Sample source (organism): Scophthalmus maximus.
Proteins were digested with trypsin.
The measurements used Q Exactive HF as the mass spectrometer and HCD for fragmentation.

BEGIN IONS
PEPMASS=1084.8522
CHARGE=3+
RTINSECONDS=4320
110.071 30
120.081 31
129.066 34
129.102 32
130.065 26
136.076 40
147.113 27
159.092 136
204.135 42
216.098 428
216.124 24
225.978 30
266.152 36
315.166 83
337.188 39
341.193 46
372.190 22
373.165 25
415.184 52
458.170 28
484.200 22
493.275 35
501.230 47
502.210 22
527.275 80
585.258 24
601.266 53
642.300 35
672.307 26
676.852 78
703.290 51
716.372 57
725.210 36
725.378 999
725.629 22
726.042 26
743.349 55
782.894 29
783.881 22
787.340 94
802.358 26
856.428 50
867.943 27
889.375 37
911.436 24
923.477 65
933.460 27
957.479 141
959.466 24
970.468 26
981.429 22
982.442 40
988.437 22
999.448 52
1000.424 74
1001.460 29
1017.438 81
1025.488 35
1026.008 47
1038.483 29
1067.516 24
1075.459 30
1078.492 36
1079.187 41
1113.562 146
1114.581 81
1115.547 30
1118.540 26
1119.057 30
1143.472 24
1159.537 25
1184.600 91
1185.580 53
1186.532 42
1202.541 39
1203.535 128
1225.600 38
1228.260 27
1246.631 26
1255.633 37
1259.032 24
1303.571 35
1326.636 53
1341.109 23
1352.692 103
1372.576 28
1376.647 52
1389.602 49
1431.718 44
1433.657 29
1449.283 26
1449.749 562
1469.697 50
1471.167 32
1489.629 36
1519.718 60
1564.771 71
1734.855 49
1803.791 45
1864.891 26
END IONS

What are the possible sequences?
{"TNVGETSDGGVWWEGLDPPAAGVTLTDWHGK": 0.99}

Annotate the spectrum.
ion	m/z
y14++	725.38
y14+	1449.75
b2+	216.10
y10+	1113.56
y8+	957.48
immonium W	159.09
b12+	1203.54
y13+	1352.69
y11+	1184.60
b3+	315.17
b11+	1017.44
y4+	527.28
y13++	676.85
b11-NH3+	1000.42
y15+	1564.77
y18-H2O++	923.48
y14-H2O++	716.37
y6+	743.35
internal-EGLD	415.18
b11-H2O+	999.45
y26++	1376.65
y7+	856.43
y28++	1469.70
b13+	1389.60
y17+	1734.86
b5+	501.23
y3+	341.19
b17+	1803.79
y14-H2O+	1431.72
y2+	204.14
precursor-NH3+++	1079.19
internal-PPAA	337.19
y12+	1255.63
internal-PPA	266.15
y5+	642.30
y19++	1025.49
internal-PPAAGV	493.28
internal-AG	129.07
y1-H2O+	129.10
immonium H	110.07
y15++	782.89
b13-NH3+	1372.58
y17++	867.94
y1+	147.11
y20++	1118.54
internal-WW	373.17
b6-NH3+	585.26
b4+	372.19
b5-NH3+	484.20
internal-WWE	502.21

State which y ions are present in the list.
y1, y2, y3, y4, y5, y6, y7, y8, y10, y11, y12, y13, y14, y15, y17, y19, y20, y26 and y28.

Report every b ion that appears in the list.
b2, b3, b4, b5, b11, b12, b13 and b17.

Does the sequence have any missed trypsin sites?
Count: 0.

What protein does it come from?
phosphoenolpyruvate carboxykinase (GTP) (T1RKJ4), residues 367 to 397; number of other genes with the same peptide: 3.